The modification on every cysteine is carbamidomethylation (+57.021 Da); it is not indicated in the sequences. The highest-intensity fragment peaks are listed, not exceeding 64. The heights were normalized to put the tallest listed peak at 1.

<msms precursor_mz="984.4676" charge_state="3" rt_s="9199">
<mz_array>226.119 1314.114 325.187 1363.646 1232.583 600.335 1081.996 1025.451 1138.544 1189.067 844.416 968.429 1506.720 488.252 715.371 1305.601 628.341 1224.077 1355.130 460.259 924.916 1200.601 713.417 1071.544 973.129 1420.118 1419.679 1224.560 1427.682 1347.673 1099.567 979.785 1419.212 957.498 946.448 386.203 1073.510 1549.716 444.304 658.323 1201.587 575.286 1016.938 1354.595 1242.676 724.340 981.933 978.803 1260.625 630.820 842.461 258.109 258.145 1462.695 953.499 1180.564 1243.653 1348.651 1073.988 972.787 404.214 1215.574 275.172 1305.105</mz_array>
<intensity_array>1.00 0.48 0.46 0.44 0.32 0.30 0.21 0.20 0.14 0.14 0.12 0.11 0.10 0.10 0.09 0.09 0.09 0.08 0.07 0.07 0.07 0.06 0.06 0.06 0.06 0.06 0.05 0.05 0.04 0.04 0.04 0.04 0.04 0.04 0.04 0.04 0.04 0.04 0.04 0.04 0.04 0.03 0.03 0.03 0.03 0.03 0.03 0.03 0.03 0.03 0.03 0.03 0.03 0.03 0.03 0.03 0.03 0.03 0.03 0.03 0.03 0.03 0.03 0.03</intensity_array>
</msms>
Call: PQVYSTLLNSGCQGGEHAACFTELRR
Confidence: highly likely, 90%
Modifications: only the fixed ones
Error: -0.1 ppm
Intensity explained: 69%
Bond coverage: 12 of 25
Measured neutral mass: 2950.381 Da
Annotation:
- 226.119: b(2)
- 1314.114: y(23) 2+
- 325.187: b(3)
- 1363.646: y(24) 2+
- 1232.583: y(22) 2+
- 1081.996: y(19) 2+
- 1025.451: y(18) 2+
- 1138.544: y(20) 2+
- 1189.067: y(21) 2+
- 968.429: y(17) 2+
- 488.252: b(4)
- 1305.601: y(23)-NH3 2+
- 1224.077: y(22)-NH3 2+
- 1355.130: y(24)-NH3 2+
- 460.259: a(4)
- 924.916: y(16) 2+
- 1427.682: y(25) 2+
- 444.304: y(3)
- 658.323: b(6)-H2O
- 575.286: b(5)
- 1016.938: y(18)-NH3 2+
- 978.803: precursor-NH3 3+
- 1260.625: y(10)
- 630.820: y(10) 2+
- 1180.564: y(21)-NH3 2+
- 1305.105: y(23)-H2O 2+

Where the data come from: The biological source of the sample is Homo sapiens. Proteolytic enzyme: trypsin. Ion dissociation was performed by HCD.